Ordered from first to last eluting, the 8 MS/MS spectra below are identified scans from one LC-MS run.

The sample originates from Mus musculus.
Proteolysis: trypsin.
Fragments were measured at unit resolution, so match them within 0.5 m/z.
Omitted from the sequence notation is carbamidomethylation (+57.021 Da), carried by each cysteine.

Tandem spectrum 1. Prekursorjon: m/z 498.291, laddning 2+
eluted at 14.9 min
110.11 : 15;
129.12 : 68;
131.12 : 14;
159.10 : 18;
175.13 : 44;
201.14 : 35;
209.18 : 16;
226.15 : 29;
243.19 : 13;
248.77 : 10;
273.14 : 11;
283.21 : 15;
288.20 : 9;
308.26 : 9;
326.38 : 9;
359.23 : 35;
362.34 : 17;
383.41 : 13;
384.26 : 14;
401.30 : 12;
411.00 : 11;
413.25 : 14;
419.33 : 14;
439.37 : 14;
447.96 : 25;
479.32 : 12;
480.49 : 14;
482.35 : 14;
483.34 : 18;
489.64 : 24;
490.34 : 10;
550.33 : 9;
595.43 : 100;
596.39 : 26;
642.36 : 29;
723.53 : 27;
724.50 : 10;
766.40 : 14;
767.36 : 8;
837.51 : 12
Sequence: TGNKVHAIR
Confidence: 0.99
Alternative assignments: nothing close
Assigned peaks:
110.11 : 15 (H immonium);
129.12 : 68 (?);
131.12 : 14 (a2);
159.10 : 18 (b2);
175.13 : 44 (y1);
201.14 : 35 (b4++);
209.18 : 16 (?);
226.15 : 29 (?);
243.19 : 13 (?);
248.77 : 10 (y4++);
273.14 : 11 (b3);
283.21 : 15 (?);
288.20 : 9 (y2);
308.26 : 9 (?);
326.38 : 9 (?);
359.23 : 35 (y3);
362.34 : 17 (y6++);
383.41 : 13 (?);
384.26 : 14 (b4-NH3);
401.30 : 12 (b4);
411.00 : 11 (?);
413.25 : 14 (?);
419.33 : 14 (y7++);
439.37 : 14 (?);
447.96 : 25 (y8++);
479.32 : 12 (y4-NH3);
480.49 : 14 (?);
482.35 : 14 (b5-H2O);
483.34 : 18 (b5-NH3);
489.64 : 24 (?);
490.34 : 10 (?);
550.33 : 9 (?);
595.43 : 100 (y5);
596.39 : 26 (y5 iso1);
642.36 : 29 (?);
723.53 : 27 (y6);
724.50 : 10 (y6 iso1);
766.40 : 14 (?);
767.36 : 8 (?);
837.51 : 12 (y7)

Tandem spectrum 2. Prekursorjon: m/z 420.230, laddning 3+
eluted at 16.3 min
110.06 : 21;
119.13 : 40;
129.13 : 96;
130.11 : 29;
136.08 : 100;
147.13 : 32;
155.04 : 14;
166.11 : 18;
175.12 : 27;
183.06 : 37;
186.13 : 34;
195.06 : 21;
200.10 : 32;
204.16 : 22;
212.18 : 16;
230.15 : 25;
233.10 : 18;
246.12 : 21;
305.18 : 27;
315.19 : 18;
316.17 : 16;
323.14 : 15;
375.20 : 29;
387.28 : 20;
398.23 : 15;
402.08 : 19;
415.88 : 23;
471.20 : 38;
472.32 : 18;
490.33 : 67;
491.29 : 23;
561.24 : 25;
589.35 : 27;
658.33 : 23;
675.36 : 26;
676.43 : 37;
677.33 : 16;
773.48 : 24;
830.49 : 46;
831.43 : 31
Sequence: AQTQGPSVGKGTK
Confidence: 0.99
Alternative assignments: nothing close
Assigned peaks:
110.06 : 21 (?);
119.13 : 40 (?);
129.13 : 96 (y1-H2O);
130.11 : 29 (?);
136.08 : 100 (?);
147.13 : 32 (y1);
155.04 : 14 (?);
166.11 : 18 (?);
175.12 : 27 (?);
183.06 : 37 (b2-NH3);
186.13 : 34 (?);
195.06 : 21 (?);
200.10 : 32 (b2);
204.16 : 22 (?);
212.18 : 16 (?);
230.15 : 25 (y2-H2O);
233.10 : 18 (?);
246.12 : 21 (?);
305.18 : 27 (y3);
315.19 : 18 (?);
316.17 : 16 (?);
323.14 : 15 (?);
375.20 : 29 (?);
387.28 : 20 (y8++);
398.23 : 15 (?);
402.08 : 19 (?);
415.88 : 23 (y9++);
471.20 : 38 (?);
472.32 : 18 (?);
490.33 : 67 (y5);
491.29 : 23 (y5 iso1);
561.24 : 25 (?);
589.35 : 27 (y6);
658.33 : 23 (?);
675.36 : 26 (?);
676.43 : 37 (y7);
677.33 : 16 (y7 iso1);
773.48 : 24 (y8);
830.49 : 46 (y9);
831.43 : 31 (y9 iso1)

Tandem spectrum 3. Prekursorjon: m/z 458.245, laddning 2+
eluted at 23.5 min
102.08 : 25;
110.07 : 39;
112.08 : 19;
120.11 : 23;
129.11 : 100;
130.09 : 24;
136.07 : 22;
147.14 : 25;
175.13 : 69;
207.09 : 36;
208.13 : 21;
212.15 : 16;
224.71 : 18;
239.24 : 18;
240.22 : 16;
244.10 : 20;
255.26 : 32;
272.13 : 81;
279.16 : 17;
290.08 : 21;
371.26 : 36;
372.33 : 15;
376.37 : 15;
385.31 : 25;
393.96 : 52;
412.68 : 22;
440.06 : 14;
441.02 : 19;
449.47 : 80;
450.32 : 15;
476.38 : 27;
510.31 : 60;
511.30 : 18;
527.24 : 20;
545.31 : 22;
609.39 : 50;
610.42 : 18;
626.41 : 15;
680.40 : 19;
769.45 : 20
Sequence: ECVRVPR
Confidence: 0.99
Alternative assignments: nothing close
Assigned peaks:
102.08 : 25 (a1);
110.07 : 39 (?);
112.08 : 19 (?);
120.11 : 23 (?);
129.11 : 100 (?);
130.09 : 24 (?);
136.07 : 22 (?);
147.14 : 25 (?);
175.13 : 69 (y1);
207.09 : 36 (?);
208.13 : 21 (?);
212.15 : 16 (?);
224.71 : 18 (?);
239.24 : 18 (?);
240.22 : 16 (?);
244.10 : 20 (?);
255.26 : 32 (?);
272.13 : 81 (y2);
279.16 : 17 (?);
290.08 : 21 (b2);
371.26 : 36 (y3);
372.33 : 15 (?);
376.37 : 15 (?);
385.31 : 25 (?);
393.96 : 52 (y6++);
412.68 : 22 (?);
440.06 : 14 (?);
441.02 : 19 (?);
449.47 : 80 (precursor-H2O++);
450.32 : 15 (?);
476.38 : 27 (?);
510.31 : 60 (y4-NH3);
511.30 : 18 (y4-NH3 iso1);
527.24 : 20 (b4-H2O or y4);
545.31 : 22 (b4);
609.39 : 50 (y5-NH3);
610.42 : 18 (y5-NH3 iso1);
626.41 : 15 (y5);
680.40 : 19 (?);
769.45 : 20 (y6-NH3)

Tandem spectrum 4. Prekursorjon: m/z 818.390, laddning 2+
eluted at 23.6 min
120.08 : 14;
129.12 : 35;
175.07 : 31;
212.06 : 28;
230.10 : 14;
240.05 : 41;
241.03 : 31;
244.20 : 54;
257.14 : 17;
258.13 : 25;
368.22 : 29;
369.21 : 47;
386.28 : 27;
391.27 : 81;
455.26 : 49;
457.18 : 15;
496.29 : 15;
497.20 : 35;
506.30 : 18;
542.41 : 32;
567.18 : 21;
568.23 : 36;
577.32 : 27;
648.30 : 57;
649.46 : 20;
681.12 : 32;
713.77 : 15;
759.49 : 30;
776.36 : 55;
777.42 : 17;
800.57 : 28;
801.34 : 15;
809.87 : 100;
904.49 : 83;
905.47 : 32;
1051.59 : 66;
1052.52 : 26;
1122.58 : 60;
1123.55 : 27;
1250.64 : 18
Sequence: QEQQAFKQAADSER
Confidence: 0.99
Alternative assignments: nothing close
Assigned peaks:
120.08 : 14 (F immonium);
129.12 : 35 (?);
175.07 : 31 (y1);
212.06 : 28 (?);
230.10 : 14 (a2);
240.05 : 41 (b2-H2O);
241.03 : 31 (?);
244.20 : 54 (?);
257.14 : 17 (?);
258.13 : 25 (b2);
368.22 : 29 (b3-H2O);
369.21 : 47 (b3-NH3);
386.28 : 27 (b3);
391.27 : 81 (y3);
455.26 : 49 (?);
457.18 : 15 (?);
496.29 : 15 (b4-H2O);
497.20 : 35 (b4-NH3);
506.30 : 18 (y4);
542.41 : 32 (?);
567.18 : 21 (b5-H2O);
568.23 : 36 (b5-NH3);
577.32 : 27 (y5);
648.30 : 57 (y6);
649.46 : 20 (y6 iso1);
681.12 : 32 (?);
713.77 : 15 (?);
759.49 : 30 (?);
776.36 : 55 (y7);
777.42 : 17 (y7 iso1);
800.57 : 28 (?);
801.34 : 15 (?);
809.87 : 100 (precursor-H2O++);
904.49 : 83 (y8);
905.47 : 32 (y8 iso1);
1051.59 : 66 (y9);
1052.52 : 26 (y9 iso1);
1122.58 : 60 (y10);
1123.55 : 27 (y10 iso1);
1250.64 : 18 (y11)

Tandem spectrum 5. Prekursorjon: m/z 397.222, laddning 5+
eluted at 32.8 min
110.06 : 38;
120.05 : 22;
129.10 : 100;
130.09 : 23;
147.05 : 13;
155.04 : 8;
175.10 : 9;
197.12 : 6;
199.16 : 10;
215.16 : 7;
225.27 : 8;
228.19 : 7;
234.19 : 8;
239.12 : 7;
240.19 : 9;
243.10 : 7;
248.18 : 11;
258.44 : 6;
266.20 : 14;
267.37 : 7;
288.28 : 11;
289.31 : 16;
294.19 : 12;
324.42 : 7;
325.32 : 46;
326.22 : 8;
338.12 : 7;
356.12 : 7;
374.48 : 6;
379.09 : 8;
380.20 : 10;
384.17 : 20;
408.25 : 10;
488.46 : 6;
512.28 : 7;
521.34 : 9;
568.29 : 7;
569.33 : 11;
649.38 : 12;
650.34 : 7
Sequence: HKPGGGDVKIESQKLNFK
Confidence: 0.99
Alternative assignments: nothing close
Assigned peaks:
110.06 : 38 (H immonium);
120.05 : 22 (F immonium);
129.10 : 100 (y1-H2O);
130.09 : 23 (?);
147.05 : 13 (y1);
155.04 : 8 (?);
175.10 : 9 (?);
197.12 : 6 (?);
199.16 : 10 (?);
215.16 : 7 (?);
225.27 : 8 (?);
228.19 : 7 (?);
234.19 : 8 (?);
239.12 : 7 (b5++);
240.19 : 9 (?);
243.10 : 7 (?);
248.18 : 11 (b2-H2O);
258.44 : 6 (?);
266.20 : 14 (b2);
267.37 : 7 (?);
288.28 : 11 (?);
289.31 : 16 (?);
294.19 : 12 (y2);
324.42 : 7 (?);
325.32 : 46 (b7++ or y5++);
326.22 : 8 (?);
338.12 : 7 (?);
356.12 : 7 (?);
374.48 : 6 (?);
379.09 : 8 (?);
380.20 : 10 (?);
384.17 : 20 (?);
408.25 : 10 (y3);
488.46 : 6 (?);
512.28 : 7 (?);
521.34 : 9 (y4);
568.29 : 7 (?);
569.33 : 11 (?);
649.38 : 12 (y5);
650.34 : 7 (?)

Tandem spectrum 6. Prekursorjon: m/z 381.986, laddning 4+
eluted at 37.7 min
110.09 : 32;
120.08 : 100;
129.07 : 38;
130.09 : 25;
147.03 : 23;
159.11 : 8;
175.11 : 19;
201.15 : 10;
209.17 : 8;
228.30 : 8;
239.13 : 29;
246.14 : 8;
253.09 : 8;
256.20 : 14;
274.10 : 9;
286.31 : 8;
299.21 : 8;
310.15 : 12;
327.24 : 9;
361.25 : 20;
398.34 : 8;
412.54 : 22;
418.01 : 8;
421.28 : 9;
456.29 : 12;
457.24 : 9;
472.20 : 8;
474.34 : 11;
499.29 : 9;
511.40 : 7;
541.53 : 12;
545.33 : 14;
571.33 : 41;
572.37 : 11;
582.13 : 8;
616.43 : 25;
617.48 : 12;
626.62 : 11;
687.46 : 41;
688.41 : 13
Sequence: VRAEDLLRKPTVK
Confidence: 0.99
Alternative assignments: nothing close
Assigned peaks:
110.09 : 32 (?);
120.08 : 100 (?);
129.07 : 38 (b2++ or y1-H2O);
130.09 : 25 (?);
147.03 : 23 (y1);
159.11 : 8 (?);
175.11 : 19 (?);
201.15 : 10 (?);
209.17 : 8 (?);
228.30 : 8 (?);
239.13 : 29 (b2-NH3);
246.14 : 8 (y2);
253.09 : 8 (?);
256.20 : 14 (b2);
274.10 : 9 (?);
286.31 : 8 (b5++);
299.21 : 8 (a3);
310.15 : 12 (?);
327.24 : 9 (b3);
361.25 : 20 (?);
398.34 : 8 (?);
412.54 : 22 (?);
418.01 : 8 (?);
421.28 : 9 (y7++);
456.29 : 12 (b4);
457.24 : 9 (?);
472.20 : 8 (?);
474.34 : 11 (?);
499.29 : 9 (?);
511.40 : 7 (?);
541.53 : 12 (b9++);
545.33 : 14 (?);
571.33 : 41 (b5);
572.37 : 11 (y5);
582.13 : 8 (?);
616.43 : 25 (?);
617.48 : 12 (?);
626.62 : 11 (?);
687.46 : 41 (?);
688.41 : 13 (?)

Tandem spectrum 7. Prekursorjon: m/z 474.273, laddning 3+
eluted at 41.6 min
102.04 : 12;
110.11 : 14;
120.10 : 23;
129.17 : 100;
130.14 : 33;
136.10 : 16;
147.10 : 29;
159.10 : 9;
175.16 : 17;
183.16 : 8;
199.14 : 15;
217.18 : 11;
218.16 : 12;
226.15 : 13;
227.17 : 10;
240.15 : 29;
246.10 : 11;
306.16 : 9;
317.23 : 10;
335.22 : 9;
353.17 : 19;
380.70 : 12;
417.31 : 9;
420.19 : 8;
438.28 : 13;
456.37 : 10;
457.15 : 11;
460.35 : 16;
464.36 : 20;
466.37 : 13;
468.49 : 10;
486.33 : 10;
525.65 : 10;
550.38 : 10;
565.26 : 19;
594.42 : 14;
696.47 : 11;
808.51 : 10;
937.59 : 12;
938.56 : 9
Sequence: EKIIEDKTFGLK
Confidence: 0.99
Alternative assignments: nothing close
Assigned peaks:
102.04 : 12 (a1);
110.11 : 14 (?);
120.10 : 23 (F immonium);
129.17 : 100 (y1-H2O);
130.14 : 33 (?);
136.10 : 16 (?);
147.10 : 29 (y1);
159.10 : 9 (y3++);
175.16 : 17 (?);
183.16 : 8 (?);
199.14 : 15 (?);
217.18 : 11 (?);
218.16 : 12 (?);
226.15 : 13 (?);
227.17 : 10 (?);
240.15 : 29 (b2-H2O);
246.10 : 11 (?);
306.16 : 9 (?);
317.23 : 10 (y3);
335.22 : 9 (?);
353.17 : 19 (b3-H2O);
380.70 : 12 (?);
417.31 : 9 (?);
420.19 : 8 (?);
438.28 : 13 (?);
456.37 : 10 (a4);
457.15 : 11 (?);
460.35 : 16 (?);
464.36 : 20 (y4);
466.37 : 13 (b4-H2O);
468.49 : 10 (precursor-H2O+++);
486.33 : 10 (?);
525.65 : 10 (?);
550.38 : 10 (?);
565.26 : 19 (y5);
594.42 : 14 (?);
696.47 : 11 (?);
808.51 : 10 (y7);
937.59 : 12 (y8);
938.56 : 9 (y8 iso1)

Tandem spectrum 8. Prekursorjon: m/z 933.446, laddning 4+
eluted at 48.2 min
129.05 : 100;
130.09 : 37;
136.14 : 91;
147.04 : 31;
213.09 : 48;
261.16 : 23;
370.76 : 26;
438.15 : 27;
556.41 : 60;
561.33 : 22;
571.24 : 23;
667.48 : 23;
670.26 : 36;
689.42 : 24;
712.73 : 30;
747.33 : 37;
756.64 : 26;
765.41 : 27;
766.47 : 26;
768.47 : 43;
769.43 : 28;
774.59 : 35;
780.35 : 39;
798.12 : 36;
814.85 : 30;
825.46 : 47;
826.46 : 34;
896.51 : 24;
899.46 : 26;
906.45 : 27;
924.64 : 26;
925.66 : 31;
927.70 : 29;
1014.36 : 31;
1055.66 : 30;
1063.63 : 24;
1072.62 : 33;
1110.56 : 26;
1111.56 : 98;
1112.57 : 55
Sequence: GGYGGSSQAPNKSTGSGPGKGVSVSSGTGLPDMTGSVYNK
Confidence: 0.90
Alternative assignments: nothing close
Assigned peaks:
129.05 : 100 (y1-H2O);
130.09 : 37 (?);
136.14 : 91 (Y immonium);
147.04 : 31 (y1);
213.09 : 48 (?);
261.16 : 23 (y2);
370.76 : 26 (?);
438.15 : 27 (?);
556.41 : 60 (y10++);
561.33 : 22 (?);
571.24 : 23 (?);
667.48 : 23 (y6);
670.26 : 36 (?);
689.42 : 24 (?);
712.73 : 30 (?);
747.33 : 37 (b17++ or b9-H2O);
756.64 : 26 (?);
765.41 : 27 (b9);
766.47 : 26 (?);
768.47 : 43 (y7);
769.43 : 28 (y7 iso1);
774.59 : 35 (?);
780.35 : 39 (?);
798.12 : 36 (?);
814.85 : 30 (?);
825.46 : 47 (?);
826.46 : 34 (?);
896.51 : 24 (?);
899.46 : 26 (y8);
906.45 : 27 (b31+++);
924.64 : 26 (?);
925.66 : 31 (?);
927.70 : 29 (?);
1014.36 : 31 (y9);
1055.66 : 30 (?);
1063.63 : 24 (?);
1072.62 : 33 (?);
1110.56 : 26 (y23-H2O++);
1111.56 : 98 (y10);
1112.57 : 55 (y10 iso1)